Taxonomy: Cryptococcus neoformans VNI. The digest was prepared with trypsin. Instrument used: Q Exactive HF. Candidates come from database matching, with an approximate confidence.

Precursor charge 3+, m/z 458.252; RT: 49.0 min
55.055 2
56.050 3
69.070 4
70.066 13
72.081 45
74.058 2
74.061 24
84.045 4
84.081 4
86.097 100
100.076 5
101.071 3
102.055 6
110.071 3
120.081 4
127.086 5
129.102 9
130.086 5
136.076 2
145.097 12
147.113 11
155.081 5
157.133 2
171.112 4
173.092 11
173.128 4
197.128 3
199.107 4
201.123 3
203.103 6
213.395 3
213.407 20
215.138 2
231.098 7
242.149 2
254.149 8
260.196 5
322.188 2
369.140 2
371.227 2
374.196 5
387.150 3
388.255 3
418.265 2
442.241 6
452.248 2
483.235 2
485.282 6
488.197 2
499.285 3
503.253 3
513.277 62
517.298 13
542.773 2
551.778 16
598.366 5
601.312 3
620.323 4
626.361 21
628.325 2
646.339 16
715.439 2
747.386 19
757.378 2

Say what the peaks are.
147.113 y1+
74.061 y1++
260.196 y2+
388.255 y3+
517.298 y4+
646.339 y5+
747.386 y6+
374.196 y6++
442.241 b4+
513.277 b5+
626.361 b6+
129.102 y1-H2O+
130.086 y1-NH3+
371.227 y3-NH3+
499.285 y4-H2O+
628.325 y5-H2O+
485.282 a5+
598.366 a6+
452.248 precursor-H2O+++
171.112 internal VA
197.128 internal IT-H2O
203.103 internal TE-CO
215.138 internal IT
231.098 internal TE
242.149 internal QL
369.140 internal EEQ-H2O
387.150 internal EEQ
488.197 internal TEEQ
72.081 imm V
84.045 imm E-H2O
84.081 imm K-NH3
86.097 imm L/I
101.071 imm Q
102.055 imm E

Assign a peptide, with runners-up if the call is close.
DRVAAITEEQLK
How sure: 0.99

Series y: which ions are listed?
y1, y2, y3, y4, y5 and y6.

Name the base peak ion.
The ion observed at m/z 86.097 is imm L/I. It represents the immonium ion of leucine or isoleucine.